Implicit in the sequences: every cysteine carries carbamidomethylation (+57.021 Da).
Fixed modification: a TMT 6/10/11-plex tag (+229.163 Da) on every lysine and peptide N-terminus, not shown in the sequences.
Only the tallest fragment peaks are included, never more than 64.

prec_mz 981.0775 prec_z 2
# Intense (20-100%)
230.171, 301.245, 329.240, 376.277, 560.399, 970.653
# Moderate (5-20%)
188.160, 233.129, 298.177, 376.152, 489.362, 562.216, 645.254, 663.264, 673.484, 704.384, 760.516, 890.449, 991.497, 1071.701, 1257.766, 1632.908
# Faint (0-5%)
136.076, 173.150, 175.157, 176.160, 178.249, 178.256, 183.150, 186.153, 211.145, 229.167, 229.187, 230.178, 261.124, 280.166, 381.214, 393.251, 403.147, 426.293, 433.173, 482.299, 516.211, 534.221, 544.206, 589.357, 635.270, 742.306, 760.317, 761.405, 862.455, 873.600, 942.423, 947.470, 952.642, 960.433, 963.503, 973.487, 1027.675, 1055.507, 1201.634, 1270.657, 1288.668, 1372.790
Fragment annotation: 376.277 y1 +K | 489.362 y2 +L | 560.399 y3 +A | 673.484 y4 +I | 760.516 y5 +S | 873.600 y6 +I | 970.653 y7 +P | 1071.701 y8 +T | 1257.766 y10 +GE | 1372.790 y11 +D | 1632.908 y13 +PY | 329.240 b1 +V | 426.293 b2 +P | 589.357 b3 +Y | 704.384 b4 +D | 761.405 b5 +G | 890.449 b6 +E | 991.497 b7 +T | 1201.634 b9 +PI | 1288.668 b10 +S | 952.642 y7-18 | 973.487 b7-18 | 1270.657 b10-18 | 301.245 a1 | 862.455 a6 | 963.503 a7 | 183.150 PI-28 internal | 211.145 PI internal | 233.129 PY-28 internal | 261.124 PY internal | 280.166 PIS-18 internal | 298.177 PIS internal | 376.152 PYD internal | 403.147 DGET internal | 433.173 PYDG internal | 482.299 PISIA internal | 562.216 PYDGE internal | 663.264 PYDGET internal | 136.076 imm Y | 230.171 intact tag
Assignment: VPYDGETPISIALK, very high, 99%
Calculated mass: 1960.1287 Da
Precursor error: +6.0 ppm
Intensity explained: 87%
Cleavages seen: 13 of 13
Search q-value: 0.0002
Protein match: non-specific serine/threonine protein kinase (Dhaf_3844, B8FS72)
Residues: 206-219
Species: Desulfitobacterium hafniense
Precursor neutral mass: 1960.140 Da

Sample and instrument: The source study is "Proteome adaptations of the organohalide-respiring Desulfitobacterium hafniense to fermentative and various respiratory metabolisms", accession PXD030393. The biological material was derived from Desulfitobacterium hafniense DCB-2. Conditions of this sample: strain: DCB-2; material: cells; extract: OFF-Gel peptide fraction; fraction: 02. The digest was prepared with trypsin. Spectra were acquired by HCD fragmentation; the instrument was Orbitrap Fusion Lumos.